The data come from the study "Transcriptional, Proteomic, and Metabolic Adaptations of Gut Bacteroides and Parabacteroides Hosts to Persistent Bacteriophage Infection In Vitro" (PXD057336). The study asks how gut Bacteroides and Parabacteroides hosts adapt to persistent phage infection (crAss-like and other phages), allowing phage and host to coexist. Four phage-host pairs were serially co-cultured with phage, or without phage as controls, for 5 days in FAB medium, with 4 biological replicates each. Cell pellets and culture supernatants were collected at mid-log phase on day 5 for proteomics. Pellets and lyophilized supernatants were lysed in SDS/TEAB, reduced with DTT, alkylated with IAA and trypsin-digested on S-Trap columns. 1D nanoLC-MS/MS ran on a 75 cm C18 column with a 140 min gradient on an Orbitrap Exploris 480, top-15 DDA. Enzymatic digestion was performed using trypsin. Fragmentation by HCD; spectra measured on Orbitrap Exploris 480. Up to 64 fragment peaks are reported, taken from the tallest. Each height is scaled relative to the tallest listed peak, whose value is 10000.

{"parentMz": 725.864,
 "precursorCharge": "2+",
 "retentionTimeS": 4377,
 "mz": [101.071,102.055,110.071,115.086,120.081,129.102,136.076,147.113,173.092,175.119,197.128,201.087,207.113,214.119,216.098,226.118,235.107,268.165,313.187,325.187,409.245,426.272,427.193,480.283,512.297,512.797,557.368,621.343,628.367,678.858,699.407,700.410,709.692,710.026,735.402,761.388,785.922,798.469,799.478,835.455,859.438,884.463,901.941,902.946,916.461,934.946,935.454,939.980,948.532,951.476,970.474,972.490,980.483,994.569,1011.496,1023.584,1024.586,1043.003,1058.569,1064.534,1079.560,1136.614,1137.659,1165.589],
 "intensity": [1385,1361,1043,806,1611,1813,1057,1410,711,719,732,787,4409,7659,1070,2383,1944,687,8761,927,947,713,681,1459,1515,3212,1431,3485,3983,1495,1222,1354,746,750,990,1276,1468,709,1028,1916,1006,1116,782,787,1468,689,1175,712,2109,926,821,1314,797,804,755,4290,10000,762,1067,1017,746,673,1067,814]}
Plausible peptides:
  AENGMIYDPVTIK (highly likely)
PTMs: none | Elemental formula: C64H103N15O21S | Monoisotopic mass: 1449.7174 Da | Bonds covered: 7 of 12 | Measured neutral mass: 1449.713 Da | Residues the ladder does not order: A1-E2, Y7-D8, P9-I12
Interpreted peaks:
E immonium: 102.055
y1-18: 129.102
Y immonium: 136.076
y1: 147.113
a2: 173.092
b2: 201.087
y5: 557.368
y7: 835.455
y8: 948.532
y9: 1079.560
y10: 1136.614
Another precursor seems to contribute: VNVLPQVAPPTVSK (2+), giving b2 214.119, b3 313.187, b4 426.272, y6 628.367, y7 699.407, y8 798.469, y10 1023.584